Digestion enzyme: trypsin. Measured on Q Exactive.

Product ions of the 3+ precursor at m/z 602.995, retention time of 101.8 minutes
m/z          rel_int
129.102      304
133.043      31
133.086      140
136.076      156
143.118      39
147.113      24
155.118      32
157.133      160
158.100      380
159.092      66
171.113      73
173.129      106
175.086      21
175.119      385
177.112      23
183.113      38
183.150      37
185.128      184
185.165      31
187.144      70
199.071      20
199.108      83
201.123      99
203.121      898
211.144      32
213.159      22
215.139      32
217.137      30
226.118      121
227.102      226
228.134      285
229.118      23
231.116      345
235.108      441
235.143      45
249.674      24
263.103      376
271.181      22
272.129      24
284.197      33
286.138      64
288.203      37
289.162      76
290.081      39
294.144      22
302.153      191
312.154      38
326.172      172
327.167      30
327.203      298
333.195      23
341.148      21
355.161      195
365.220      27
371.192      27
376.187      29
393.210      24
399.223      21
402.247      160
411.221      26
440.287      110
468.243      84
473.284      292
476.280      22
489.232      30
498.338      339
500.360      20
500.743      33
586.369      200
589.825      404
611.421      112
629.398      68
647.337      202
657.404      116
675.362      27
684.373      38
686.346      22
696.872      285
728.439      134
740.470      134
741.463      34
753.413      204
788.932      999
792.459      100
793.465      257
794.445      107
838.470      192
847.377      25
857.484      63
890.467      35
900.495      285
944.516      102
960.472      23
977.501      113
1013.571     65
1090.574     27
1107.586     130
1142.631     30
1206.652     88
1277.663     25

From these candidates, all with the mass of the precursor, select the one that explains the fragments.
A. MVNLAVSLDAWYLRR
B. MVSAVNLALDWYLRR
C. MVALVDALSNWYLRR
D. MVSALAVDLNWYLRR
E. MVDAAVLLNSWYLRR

Final answer: C, MVALVDALSNWYLRR. The matched b and y ions number 5 for A, 4 for B, 10 for C, 5 for D and 5 for E.

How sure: very strong
Ions assigned: 136.08 (Y immonium); 159.09 (W immonium); 175.12 (y1); 203.12 (a2); 231.12 (b2); 284.20 (int. VAL); 286.14 (int. VDA); 302.15 (b3); 399.22 (int. ALVD); 589.83 (y9^2); 647.34 (y10^2); 696.87 (y11^2); 753.41 (y12^2); 788.93 (y13^2); 838.47 (y14^2); 890.47 (y6-NH3); 900.50 (b9); 977.50 (y7-NH3); 1090.57 (y8-NH3)
Another precursor seems to contribute: DFLPEVYSEAALALNR, charge 3, m/z 603.32; its peaks: 263.10 (b2); 289.16 (y2); 376.19 (b3); 402.25 (y3); 473.28 (y4); 586.37 (y5); 657.40 (y6); 728.44 (y7); 857.48 (y8); 944.52 (y9); 1107.59 (y10); 1206.65 (y11)